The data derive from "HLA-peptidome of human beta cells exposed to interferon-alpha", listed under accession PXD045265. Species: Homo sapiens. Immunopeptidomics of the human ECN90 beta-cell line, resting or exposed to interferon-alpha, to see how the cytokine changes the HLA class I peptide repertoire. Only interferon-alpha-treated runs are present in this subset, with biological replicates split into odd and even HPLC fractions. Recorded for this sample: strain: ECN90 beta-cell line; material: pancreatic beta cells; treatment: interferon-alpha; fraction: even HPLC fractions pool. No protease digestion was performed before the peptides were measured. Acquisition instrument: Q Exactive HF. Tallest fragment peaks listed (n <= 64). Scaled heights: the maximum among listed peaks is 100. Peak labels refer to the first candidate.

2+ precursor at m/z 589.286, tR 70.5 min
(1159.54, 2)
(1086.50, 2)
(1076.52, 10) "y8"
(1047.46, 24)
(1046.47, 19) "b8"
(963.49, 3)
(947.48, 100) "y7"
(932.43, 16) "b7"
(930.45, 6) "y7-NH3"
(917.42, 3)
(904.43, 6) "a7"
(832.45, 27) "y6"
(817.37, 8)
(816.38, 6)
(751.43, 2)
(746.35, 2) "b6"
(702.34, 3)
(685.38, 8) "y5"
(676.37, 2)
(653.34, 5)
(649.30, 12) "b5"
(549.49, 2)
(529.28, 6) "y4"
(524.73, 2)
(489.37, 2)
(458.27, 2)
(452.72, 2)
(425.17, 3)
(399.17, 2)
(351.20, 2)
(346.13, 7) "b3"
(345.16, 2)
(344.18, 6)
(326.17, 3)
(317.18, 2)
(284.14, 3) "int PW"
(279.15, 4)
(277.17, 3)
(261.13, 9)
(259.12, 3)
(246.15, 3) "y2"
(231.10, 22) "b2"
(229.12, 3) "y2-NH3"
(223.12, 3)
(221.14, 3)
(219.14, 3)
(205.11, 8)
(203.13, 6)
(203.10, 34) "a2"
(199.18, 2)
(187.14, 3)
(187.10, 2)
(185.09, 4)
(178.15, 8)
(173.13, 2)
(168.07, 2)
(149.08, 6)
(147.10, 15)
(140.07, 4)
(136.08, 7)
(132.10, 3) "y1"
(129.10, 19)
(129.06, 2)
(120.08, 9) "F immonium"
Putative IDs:
1. TEDFRPWNL: 99%
Mods: none
Molecular formula: C54H76N14O16
Calculated mass: 1176.5564 Da
Intensity explained: 59%
Backbone bonds with an ion: 8 of 8
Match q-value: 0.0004
Source protein: Intermembrane lipid transfer protein VPS13A (VPS13A, Q96RL7)
Location: 1794-1802
Species: Homo sapiens
Precursor neutral mass: 1176.557 Da
Order not fixed by the main ion series: none